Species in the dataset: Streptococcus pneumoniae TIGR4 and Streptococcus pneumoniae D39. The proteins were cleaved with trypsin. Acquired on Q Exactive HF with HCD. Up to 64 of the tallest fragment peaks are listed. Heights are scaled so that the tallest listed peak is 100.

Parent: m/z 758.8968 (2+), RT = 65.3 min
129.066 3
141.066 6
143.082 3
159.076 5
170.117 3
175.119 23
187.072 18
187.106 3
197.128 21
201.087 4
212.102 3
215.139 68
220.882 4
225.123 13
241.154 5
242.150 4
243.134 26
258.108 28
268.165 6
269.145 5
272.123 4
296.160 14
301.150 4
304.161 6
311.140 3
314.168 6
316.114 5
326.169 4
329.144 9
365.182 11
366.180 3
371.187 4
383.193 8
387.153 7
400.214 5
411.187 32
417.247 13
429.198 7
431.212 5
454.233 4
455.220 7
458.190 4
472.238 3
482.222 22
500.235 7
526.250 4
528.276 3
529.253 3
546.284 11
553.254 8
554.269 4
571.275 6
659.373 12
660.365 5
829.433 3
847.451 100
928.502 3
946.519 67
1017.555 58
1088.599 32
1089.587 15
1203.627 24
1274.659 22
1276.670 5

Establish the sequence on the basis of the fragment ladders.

The neutral mass of the precursor (m/z 758.8968, 2+) is 1515.779 Da.

In the y series, reading runs from the C-terminus and begins at water plus a proton (19.018):
y1 175.119: +156.101 = R
y2 304.161: +129.042 = E
y3 417.247: +113.086 = L/I
y4 546.284: +129.037 = E
y5 659.373: +113.089 = L/I
y7 847.451: +188.078 = possibly G + M, or S + T (order not shown)
y8 946.519: +99.068 = V
y9 1017.555: +71.036 = A
y10 1088.599: +71.044 = A
y11 1203.627: +115.028 = D
y12 1274.659: +71.032 = A
From the last y ion to the intact peptide (MH+): 242.13 = possibly E + L/I, or K + N (order not shown)

b series, read from the N-terminus, starting from a proton (1.007):
b2 243.134: +242.127 = possibly E + L/I, or K + N (order not shown)
b3 314.168: +71.034 = A
b4 429.198: +115.030 = D
b5 500.235: +71.037 = A
b6 571.275: +71.040 = A

Combined: {242.127}ADAAV{188.078}LELER. These steps give only the mass of each gap. Each L may be isoleucine.

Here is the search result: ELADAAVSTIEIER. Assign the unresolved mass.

EL weighs 242.127, for the gap of 242.127.
ST weighs 188.080, for the gap of 188.078.
Peptide mass: 1515.778 Da (calculated).

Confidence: 0.99
Peak annotations: y7+ 847.45, a2+ 215.14, y8+ 946.52, y9+ 1017.56, y10+ 1088.60, b4-H2O+ 411.19, int. ADA 258.11, b2+ 243.13, y11+ 1203.63, y1+ 175.12, y12+ 1274.66, b5-H2O+ 482.22, int. AD 187.07, b3-H2O+ 296.16, b2-H2O+ 225.12, y3+ 417.25, y5+ 659.37, y4+ 546.28, int. ADAA 329.14, b4+ 429.20, b5+ 500.24, b6+ 571.28, y2+ 304.16, b3+ 314.17, int. STIE 431.21, int. AD-CO 159.08, int. AAV 242.15, y4-H2O+ 528.28, int. AA 143.08, y7-H2O+ 829.43, a5+ 472.24, int. VS 187.11, y8-H2O+ 928.50